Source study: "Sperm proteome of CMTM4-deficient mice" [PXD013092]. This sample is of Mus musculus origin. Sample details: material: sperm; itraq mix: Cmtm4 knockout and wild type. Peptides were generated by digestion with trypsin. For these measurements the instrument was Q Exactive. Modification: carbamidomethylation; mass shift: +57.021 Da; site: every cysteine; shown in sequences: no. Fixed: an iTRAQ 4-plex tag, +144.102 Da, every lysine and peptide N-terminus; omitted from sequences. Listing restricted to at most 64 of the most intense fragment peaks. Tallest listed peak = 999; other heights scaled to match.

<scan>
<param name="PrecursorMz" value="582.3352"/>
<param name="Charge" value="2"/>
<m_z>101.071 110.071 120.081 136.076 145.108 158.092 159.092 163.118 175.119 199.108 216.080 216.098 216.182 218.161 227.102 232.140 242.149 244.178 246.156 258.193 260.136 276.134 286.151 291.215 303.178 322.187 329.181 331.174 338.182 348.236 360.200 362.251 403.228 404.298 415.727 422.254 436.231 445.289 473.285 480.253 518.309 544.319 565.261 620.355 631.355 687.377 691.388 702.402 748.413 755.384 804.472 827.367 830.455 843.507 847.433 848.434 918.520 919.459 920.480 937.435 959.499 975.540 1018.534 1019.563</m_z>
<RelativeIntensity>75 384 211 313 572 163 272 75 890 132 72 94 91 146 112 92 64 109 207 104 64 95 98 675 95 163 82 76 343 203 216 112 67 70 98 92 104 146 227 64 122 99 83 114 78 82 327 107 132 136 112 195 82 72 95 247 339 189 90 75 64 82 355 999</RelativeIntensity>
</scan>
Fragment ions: 175.119: y1 | 303.178: y2 | 544.319: y4 | 691.388: y5 | 804.472: y6 | 918.520: y7 | 246.156: b1 | 360.200: b2 | 473.285: b3 | 620.355: b4 | 748.413: b5 | 158.092: y1-17 | 286.151: y2-17 | 218.161: a1 | 445.289: a3 | 101.071: Imm-Q | 120.081: Imm-F | 145.108: whole tag
Shortlist: {"TNIFQIQR": "99%"}
Chemical formula: C49[13C]3H86N15[15N]O14; Cleavages seen: 7 of 7; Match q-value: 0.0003; Taxon: Mus musculus; Residues whose order the peaks leave open: none